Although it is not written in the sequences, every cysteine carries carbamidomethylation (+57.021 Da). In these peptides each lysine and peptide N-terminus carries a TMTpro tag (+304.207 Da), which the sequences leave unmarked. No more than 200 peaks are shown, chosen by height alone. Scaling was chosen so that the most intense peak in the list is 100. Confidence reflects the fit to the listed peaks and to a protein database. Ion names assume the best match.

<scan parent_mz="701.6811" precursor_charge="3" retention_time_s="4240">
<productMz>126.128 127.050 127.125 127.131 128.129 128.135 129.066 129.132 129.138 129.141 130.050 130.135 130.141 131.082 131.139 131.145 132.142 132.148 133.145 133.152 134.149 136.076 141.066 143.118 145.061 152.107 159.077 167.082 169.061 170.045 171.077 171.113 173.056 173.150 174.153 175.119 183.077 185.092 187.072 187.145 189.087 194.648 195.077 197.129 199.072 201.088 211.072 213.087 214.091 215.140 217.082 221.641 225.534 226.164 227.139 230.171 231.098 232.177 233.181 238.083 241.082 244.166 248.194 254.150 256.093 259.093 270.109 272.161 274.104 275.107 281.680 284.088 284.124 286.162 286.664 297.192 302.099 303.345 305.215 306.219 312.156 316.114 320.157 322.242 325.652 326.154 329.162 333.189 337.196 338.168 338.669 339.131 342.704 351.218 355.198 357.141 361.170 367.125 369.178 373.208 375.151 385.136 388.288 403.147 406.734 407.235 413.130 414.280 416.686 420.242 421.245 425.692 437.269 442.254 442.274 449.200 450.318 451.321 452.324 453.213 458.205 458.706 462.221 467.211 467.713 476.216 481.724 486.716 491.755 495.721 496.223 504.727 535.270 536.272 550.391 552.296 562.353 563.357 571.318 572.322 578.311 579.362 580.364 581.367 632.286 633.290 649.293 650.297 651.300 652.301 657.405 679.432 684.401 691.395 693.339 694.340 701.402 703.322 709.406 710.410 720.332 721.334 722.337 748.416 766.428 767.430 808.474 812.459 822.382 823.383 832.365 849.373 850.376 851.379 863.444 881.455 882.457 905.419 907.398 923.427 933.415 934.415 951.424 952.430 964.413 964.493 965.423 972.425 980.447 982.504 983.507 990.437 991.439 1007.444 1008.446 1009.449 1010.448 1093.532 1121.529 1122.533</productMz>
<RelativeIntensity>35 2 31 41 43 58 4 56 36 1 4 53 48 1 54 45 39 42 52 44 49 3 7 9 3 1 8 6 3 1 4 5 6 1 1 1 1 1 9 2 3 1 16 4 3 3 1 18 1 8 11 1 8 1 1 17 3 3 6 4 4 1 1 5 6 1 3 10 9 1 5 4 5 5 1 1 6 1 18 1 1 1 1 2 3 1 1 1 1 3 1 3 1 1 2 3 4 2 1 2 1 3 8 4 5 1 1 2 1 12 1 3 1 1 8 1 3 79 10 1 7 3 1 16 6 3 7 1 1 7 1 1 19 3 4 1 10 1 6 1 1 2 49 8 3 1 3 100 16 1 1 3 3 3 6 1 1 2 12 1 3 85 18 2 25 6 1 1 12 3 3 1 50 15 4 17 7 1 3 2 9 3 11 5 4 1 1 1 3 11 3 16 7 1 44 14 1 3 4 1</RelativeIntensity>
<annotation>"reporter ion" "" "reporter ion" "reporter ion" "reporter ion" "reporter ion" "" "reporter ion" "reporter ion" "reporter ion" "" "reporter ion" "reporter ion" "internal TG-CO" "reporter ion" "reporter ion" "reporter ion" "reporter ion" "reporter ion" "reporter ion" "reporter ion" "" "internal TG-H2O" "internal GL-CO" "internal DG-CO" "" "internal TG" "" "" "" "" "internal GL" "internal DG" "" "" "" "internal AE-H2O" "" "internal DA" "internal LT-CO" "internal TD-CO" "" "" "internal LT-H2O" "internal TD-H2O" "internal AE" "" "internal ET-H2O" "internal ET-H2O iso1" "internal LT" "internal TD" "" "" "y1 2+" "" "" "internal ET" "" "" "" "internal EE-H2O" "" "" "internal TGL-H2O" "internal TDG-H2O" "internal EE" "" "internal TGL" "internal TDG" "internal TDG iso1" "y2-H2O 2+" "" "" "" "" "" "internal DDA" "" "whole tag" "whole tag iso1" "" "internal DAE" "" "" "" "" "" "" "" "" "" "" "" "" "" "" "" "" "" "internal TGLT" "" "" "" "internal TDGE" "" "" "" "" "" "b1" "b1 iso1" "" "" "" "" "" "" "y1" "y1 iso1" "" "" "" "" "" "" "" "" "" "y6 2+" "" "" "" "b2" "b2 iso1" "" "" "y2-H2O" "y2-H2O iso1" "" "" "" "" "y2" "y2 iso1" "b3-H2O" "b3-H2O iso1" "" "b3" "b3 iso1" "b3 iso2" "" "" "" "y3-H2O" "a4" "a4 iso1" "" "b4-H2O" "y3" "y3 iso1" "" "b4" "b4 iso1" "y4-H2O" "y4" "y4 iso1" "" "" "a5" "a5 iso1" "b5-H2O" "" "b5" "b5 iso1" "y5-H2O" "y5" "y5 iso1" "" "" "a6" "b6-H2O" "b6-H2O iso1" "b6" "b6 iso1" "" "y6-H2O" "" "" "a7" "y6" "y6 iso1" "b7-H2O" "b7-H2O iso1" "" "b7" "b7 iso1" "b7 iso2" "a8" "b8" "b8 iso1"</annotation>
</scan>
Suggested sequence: DDDAETGLTDGEEK
Probability: 0.99
Not ruled out: none in contention
Modifications: only the fixed ones; Monoisotopic mass: 2102.0148 Da; Error: +3.2 ppm; Matched intensity: 85%; Protein match: Synaptotagmin-1 (Syt1, P21707); Organism: Rattus norvegicus; Neutral mass: 2102.021 Da; Residues the ladder does not order: none

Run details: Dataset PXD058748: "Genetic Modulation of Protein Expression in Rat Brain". Species of origin: Rattus norvegicus. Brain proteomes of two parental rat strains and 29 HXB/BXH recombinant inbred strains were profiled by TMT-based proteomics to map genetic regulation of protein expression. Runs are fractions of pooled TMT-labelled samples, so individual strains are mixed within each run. Sample conditions: material: whole brain. Proteins were subjected to digestion with trypsin. The mass spectrometer used was Orbitrap Fusion, with HCD as the fragmentation method.